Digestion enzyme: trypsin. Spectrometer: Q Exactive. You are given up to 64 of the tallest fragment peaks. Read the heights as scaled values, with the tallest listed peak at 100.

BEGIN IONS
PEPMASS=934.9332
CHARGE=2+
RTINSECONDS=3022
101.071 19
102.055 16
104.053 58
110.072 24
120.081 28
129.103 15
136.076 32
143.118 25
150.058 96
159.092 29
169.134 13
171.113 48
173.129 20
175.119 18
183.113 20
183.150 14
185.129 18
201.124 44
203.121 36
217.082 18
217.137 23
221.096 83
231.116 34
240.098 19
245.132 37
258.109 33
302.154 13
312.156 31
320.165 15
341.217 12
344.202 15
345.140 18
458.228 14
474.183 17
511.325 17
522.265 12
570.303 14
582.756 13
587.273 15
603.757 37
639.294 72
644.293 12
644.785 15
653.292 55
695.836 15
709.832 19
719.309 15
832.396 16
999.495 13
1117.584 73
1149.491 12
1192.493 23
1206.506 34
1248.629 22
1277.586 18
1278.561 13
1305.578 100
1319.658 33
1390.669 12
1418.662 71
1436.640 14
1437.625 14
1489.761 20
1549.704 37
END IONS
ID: ISEQEYFDHGVLMVAM
Chance of being right: 0.99
Also possible: nothing close
PTMs: none; Elemental formula: C83H125N19O26S2; Precursor mass error: +1.8 ppm; Matched intensity: 71%; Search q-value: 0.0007; Peptide ends: one end was not made by the enzyme; Residues the ladder does not order: I1-S2, E3-Q4, Y6-H9
Fragment matches: [(101.071, "immonium Q"), (102.055, "immonium E"), (104.053, "immonium M"), (110.072, "immonium H"), (120.081, "immonium F"), (136.076, "immonium Y"), (143.118, "int(VA-28)"), (150.058, "y(1)"), (171.113, "int(VA)"), (173.129, "a(2)"), (183.113, "b(2)-18"), (201.124, "b(2)"), (203.121, "int(MV-28)"), (217.082, "int(SE)"), (217.137, "int(LM-28)"), (221.096, "y(2)"), (231.116, "int(MV)"), (240.098, "int(EQ-18)"), (245.132, "int(LM)"), (258.109, "int(EQ)"), (302.154, "y(3)-18"), (312.156, "b(3)-18"), (320.165, "y(3)"), (344.202, "int(VLM)"), (345.140, "int(SEQ)"), (458.228, "b(4)"), (474.183, "int(SEQE)"), (587.273, "b(5)"), (603.757, "b(10)^2"), (644.293, "b(11)-18^2"), (644.785, "b(11)-17^2"), (653.292, "b(11)^2"), (709.832, "b(12)^2"), (1149.491, "b(9)"), (1206.506, "b(10)"), (1277.586, "a(11)"), (1305.578, "b(11)"), (1390.669, "a(12)"), (1418.662, "b(12)"), (1549.704, "b(13)")]